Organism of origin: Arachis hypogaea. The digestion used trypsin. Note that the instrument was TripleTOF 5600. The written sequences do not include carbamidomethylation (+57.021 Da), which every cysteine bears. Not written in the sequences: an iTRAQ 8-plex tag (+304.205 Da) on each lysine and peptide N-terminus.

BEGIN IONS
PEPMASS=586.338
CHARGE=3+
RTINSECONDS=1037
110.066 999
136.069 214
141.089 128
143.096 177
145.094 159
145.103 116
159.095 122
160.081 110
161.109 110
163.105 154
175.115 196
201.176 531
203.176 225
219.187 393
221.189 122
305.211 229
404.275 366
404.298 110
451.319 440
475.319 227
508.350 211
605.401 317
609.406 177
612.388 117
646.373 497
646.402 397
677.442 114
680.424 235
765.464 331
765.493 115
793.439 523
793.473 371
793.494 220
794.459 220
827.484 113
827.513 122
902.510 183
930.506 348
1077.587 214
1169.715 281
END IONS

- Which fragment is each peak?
  451.319 -> y1, 680.424 -> y4, 827.484 -> y5, 404.275 -> b1, 475.319 -> b2, 646.373 -> b4, 793.439 -> b5, 930.506 -> b6, 1077.587 -> b7, 902.510 -> a6, 305.211 -> intact tag

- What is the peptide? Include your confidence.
  1) VAGNFHFATGK - 99%

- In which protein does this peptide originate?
  Endoplasmic reticulum vesicle transporter C-terminal domain-containing protein (Ahy_B03g062210, A0A444ZTG5), residues 214 to 224; number of other genes with the same peptide: 1.

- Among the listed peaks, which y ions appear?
  y1, y4 and y5.

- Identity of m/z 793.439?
  The ion b5 gives the peak at m/z 793.439; it corresponds to the first 5 residues (VAGNF), charge 1+.